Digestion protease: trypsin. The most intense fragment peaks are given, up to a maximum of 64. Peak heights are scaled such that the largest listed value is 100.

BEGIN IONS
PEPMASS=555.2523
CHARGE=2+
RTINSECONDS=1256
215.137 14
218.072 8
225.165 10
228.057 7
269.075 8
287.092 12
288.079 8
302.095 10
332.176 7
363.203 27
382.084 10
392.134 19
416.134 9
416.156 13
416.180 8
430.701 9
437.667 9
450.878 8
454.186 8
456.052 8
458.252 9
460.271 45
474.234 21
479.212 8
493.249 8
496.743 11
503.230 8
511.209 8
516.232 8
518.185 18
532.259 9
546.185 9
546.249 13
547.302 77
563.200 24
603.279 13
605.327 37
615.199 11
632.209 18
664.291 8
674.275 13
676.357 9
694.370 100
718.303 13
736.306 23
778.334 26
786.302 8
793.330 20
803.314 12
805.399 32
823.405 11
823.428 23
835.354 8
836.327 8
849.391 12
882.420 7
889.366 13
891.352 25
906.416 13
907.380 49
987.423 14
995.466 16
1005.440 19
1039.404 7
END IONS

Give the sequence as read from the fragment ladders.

Precursor m/z 555.2523, charge 2+, neutral mass 1108.490 Da.

Series: y; read from: C-terminus; start: water plus a proton (19.018):
y? 332.176: +313.158 = an unread stretch
y? 460.271: +128.095 = K
y? 547.302: +87.031 = S
y? 694.370: +147.068 = F
y? 823.428: +129.058 = E
y? 995.466: +172.038 = a gap, perhaps D + G
MH+ exceeds the last y ion by 114.03, corresponding to N

b series read N-terminus first; origin at a proton (1.007):
b? 287.092: +286.085 = an unread stretch
b? 416.134: +129.042 = E
b? 563.200: +147.066 = F
b? 778.334: +215.134 = a gap, perhaps K + S
b? 907.380: +129.046 = E
Taking water and the last b ion from MH+ leaves 184.11 = a gap, perhaps A + L/I

What the steps support is N<gap 172.038>EFSKE<gap 184.11>; they leave the rest open.

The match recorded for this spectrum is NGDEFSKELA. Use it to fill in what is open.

172.038 = GD (calculated 172.048)
184.11 = LA (calculated 184.121)
The whole peptide comes to 1108.504 Da, against 1108.490 measured.

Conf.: 99%
Assigned peaks: 287.092 (b3) | 302.095 (GDE internal) | 332.176 (y3) | 416.134 (b4) | 454.186 (b8++) | 458.252 (SKEL internal) | 460.271 (y4) | 546.185 (b5-NH3) | 546.249 (parent-H2O++) | 547.302 (y5) | 563.200 (b5) | 676.357 (y6-H2O) | 694.370 (y6) | 778.334 (b7) | 805.399 (y7-H2O) | 823.428 (y7) | 889.366 (b8-H2O) | 907.380 (b8) | 995.466 (y9)